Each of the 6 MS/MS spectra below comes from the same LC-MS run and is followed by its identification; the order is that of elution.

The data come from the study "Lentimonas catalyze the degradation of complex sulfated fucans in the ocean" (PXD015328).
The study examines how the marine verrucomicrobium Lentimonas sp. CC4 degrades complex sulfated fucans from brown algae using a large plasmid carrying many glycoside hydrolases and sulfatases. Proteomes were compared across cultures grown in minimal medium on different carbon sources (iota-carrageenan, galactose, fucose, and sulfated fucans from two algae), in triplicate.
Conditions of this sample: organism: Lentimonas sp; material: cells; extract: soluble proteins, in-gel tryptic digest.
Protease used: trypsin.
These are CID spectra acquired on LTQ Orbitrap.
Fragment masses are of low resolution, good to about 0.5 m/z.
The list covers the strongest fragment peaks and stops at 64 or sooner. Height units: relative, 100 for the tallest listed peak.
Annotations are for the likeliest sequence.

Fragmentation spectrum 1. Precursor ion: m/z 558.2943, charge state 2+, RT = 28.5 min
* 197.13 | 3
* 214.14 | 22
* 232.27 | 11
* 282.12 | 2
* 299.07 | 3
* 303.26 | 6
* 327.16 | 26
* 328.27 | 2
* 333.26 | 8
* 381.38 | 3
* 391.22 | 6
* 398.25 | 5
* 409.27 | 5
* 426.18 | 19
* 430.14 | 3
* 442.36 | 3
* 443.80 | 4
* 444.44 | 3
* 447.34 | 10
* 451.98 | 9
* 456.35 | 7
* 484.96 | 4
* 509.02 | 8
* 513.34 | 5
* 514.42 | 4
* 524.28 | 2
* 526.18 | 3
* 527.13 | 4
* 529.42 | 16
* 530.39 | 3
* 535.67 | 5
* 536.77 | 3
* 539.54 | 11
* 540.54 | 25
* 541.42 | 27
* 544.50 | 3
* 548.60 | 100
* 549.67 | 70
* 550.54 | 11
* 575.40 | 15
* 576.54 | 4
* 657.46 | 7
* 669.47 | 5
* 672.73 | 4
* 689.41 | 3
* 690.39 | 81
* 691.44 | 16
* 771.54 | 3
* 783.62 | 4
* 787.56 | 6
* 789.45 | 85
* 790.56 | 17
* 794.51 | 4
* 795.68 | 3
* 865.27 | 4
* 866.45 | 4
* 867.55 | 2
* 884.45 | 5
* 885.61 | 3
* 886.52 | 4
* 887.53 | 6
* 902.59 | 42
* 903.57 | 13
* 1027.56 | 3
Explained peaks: 232.27 y2 +GR, 333.26 y3 +T, 447.34 y4 +N, 575.40 y5 +Q, 690.39 y6 +D, 789.45 y7 +V, 902.59 y8 +I, 451.98 y8^2, 214.14 b2 +VN, 327.16 b3 +I, 426.18 b4 +V, 541.42 b5 +D, 669.47 b6 +Q, 783.62 b7 +N, 197.13 b2-NH3, 409.27 b4-NH3, 524.28 b5-NH3, 398.25 a4, 513.34 a5, 576.54 y5 M+1, 691.44 y6 M+1, 790.56 y7 M+1, 903.57 y8 M+1
First choice: VNIVDQNTGR, 99%
PTMs: none

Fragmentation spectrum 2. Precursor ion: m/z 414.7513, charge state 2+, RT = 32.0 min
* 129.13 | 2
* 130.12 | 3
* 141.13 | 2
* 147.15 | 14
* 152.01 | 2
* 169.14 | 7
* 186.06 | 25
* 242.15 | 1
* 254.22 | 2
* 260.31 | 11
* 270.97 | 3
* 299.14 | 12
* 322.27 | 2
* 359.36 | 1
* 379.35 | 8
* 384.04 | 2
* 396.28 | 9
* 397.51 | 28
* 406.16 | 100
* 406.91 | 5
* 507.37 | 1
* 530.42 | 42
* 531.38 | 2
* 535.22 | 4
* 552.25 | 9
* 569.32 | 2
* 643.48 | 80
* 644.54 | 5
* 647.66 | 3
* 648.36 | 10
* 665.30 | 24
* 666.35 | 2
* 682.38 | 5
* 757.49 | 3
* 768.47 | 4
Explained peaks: 147.15 y1 +K, 260.31 y2 +I, 359.36 y3 +V, 530.42 y5 +NG, 643.48 y6 +L, 757.49 y7 +N, 379.35 y7^2, 186.06 b2 +AN, 299.14 b3 +L, 569.32 b6 +NGV, 682.38 b7 +I, 129.13 y1-H2O, 130.12 y1-NH3, 169.14 b2-NH3, 396.28 b4-NH3, 552.25 b6-NH3, 665.30 b7-NH3, 406.16 precursor-H2O^2, 531.38 y5 M+1, 644.54 y6 M+1, 666.35 b7-NH3 M+1
First choice: ANLNGVIK, 99%
PTMs: none

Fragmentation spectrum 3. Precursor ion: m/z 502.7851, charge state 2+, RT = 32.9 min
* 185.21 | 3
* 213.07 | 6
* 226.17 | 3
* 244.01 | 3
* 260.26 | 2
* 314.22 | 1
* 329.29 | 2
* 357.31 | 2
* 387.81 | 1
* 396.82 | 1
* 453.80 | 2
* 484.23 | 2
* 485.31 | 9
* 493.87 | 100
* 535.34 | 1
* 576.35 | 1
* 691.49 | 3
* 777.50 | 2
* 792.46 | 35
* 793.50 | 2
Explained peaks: 691.49 y7, 792.46 y8 +T, 213.07 b2 +VL, 314.22 b3 +T, 185.21 a2, 493.87 precursor-H2O^2, 793.50 y8 M+1
First choice: VLTDASTLGK, 90%
PTMs: none

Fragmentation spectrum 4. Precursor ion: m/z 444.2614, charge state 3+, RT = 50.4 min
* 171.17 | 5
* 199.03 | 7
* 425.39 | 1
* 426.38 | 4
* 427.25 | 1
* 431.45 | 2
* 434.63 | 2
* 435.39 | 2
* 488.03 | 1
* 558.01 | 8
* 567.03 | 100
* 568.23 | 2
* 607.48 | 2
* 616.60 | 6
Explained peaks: 567.03 y11^2, 616.60 y12^2 +V, 199.03 b2 +VV, 558.01 y11-H2O^2, 171.17 a2
First choice: VVGTITGAEISRK, 90%
PTMs: none

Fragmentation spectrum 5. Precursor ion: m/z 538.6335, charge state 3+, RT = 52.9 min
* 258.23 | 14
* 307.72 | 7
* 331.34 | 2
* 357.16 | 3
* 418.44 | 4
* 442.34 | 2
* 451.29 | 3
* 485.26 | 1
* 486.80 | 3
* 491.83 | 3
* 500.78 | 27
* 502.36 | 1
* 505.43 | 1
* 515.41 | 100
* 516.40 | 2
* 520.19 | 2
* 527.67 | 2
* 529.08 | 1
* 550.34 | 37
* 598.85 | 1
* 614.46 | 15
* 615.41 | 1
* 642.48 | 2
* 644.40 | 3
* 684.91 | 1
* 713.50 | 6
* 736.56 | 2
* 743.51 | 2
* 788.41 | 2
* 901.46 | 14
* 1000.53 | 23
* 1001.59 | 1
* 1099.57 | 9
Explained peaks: 418.44 y4, 515.41 y5 +P, 614.46 y6 +V, 307.72 y6^2, 713.50 y7 +V, 258.23 b3 +AAD, 357.16 b4 +V, 788.41 b8, 901.46 b9 +L, 451.29 b9^2, 1000.53 b10 +V, 500.78 b10^2, 1099.57 b11 +V, 550.34 b11^2, 442.34 b9-H2O^2, 516.40 y5 M+1, 615.41 y6 M+1, 1001.59 b10 M+1
First choice: AADVKDTSLVVPSGVR, 99%
PTMs: none

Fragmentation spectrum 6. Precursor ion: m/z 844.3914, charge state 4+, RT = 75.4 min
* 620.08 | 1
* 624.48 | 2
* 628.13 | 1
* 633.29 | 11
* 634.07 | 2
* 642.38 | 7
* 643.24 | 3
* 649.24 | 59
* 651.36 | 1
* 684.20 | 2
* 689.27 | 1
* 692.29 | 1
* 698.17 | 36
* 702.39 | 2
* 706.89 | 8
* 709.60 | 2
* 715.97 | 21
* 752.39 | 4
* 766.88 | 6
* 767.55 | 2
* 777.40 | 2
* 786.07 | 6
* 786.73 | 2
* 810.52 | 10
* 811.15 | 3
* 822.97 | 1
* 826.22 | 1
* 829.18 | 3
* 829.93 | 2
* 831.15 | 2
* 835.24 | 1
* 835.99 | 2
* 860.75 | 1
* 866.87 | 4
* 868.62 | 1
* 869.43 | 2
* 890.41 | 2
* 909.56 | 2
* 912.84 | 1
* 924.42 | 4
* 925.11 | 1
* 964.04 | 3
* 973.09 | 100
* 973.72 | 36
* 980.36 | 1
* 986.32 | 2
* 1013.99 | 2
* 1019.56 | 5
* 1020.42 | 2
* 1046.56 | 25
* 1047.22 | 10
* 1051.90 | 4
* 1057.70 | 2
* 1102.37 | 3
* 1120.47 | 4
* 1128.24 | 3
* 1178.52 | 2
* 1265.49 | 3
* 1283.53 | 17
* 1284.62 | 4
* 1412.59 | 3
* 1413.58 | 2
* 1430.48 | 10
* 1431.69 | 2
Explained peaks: 766.88 y14^2, 810.52 y15^2 +S, 924.42 y17^2 +DL, 973.09 y18^2 +P, 1046.56 y19^2 +F, 698.17 y19^3, 1178.52 y21^2 +TY, 649.24 b6, 777.40 b7 +Q, 890.41 b8 +L, 1019.56 b9 +E, 1120.47 b10 +T, 1283.53 b11 +Y, 1430.48 b12 +F, 715.97 b12^2, 964.04 y18-H2O^2, 1102.37 b10-H2O, 1265.49 b11-H2O, 1412.59 b12-H2O, 869.43 b15-H2O^2, 1020.42 b9 M+1, 1284.62 b11 M+1, 1413.58 b12-H2O M+1
First choice: GM[Oxidation]LTTEQLETYFPDLSDEAM[Oxidation]DSALALTHSR, 98%
PTMs: oxidation on M2 and oxidation on M20